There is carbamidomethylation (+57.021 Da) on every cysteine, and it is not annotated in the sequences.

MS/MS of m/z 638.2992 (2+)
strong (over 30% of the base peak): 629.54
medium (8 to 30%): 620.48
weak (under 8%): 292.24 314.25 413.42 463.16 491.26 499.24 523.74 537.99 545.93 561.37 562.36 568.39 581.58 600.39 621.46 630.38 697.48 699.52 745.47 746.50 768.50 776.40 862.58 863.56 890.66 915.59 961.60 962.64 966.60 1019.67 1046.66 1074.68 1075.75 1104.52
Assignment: QTMFAEFEHK(+8)
Chance of being right: 0.99
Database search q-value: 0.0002
Taxon: Staphylococcus aureus
Precursor neutral mass: 1274.584 Da
Residues whose order the peaks leave open: Q1-T2, F7-K10
Fragment matches: 568.39 y4; 629.54 p-H2O 2+; 697.48 y5; 768.50 y6; 915.59 y7; 1046.66 y8

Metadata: The analysed material came from Staphylococcus aureus subsp. aureus str. Newman. The proteins underwent trypsin digestion. Fragmentation technique: CID. Fragment tolerance: 0.5 m/z.